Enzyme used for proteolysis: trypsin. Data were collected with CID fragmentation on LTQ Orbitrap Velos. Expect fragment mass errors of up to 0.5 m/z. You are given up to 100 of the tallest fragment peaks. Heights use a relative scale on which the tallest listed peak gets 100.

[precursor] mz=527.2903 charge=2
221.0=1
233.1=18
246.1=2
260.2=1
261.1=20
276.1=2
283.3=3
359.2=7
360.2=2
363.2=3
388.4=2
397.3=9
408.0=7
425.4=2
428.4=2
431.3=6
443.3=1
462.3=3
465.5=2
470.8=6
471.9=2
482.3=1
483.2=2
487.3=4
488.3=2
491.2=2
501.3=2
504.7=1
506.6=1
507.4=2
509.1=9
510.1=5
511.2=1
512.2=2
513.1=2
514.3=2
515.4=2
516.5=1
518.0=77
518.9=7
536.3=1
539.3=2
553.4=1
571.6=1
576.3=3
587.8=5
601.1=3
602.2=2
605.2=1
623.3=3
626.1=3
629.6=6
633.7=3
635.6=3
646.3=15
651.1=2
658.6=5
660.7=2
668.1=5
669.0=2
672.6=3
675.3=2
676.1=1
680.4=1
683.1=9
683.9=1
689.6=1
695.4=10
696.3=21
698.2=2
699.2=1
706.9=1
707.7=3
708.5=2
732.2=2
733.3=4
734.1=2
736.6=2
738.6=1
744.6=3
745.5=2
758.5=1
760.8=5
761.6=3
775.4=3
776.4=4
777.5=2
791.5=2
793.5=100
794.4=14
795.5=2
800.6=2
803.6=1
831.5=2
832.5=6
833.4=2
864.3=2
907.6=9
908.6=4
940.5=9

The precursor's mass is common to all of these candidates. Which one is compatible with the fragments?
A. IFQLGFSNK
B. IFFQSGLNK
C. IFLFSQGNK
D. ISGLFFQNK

The answer is B.

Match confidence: 0.99
Fragment matches: y4 = 431.3 | y6 +QS = 646.3 | y7 2+ +F = 397.3 | y8 +F = 940.5 | y8 2+ = 470.8 | b5 = 623.3 | b8 +GLN = 907.6 | a2 = 233.1 | y2 or b2 = 261.1 | y7 or b7 = 793.5 | parent-H2O 2+ = 518.0 | b8 13C = 908.6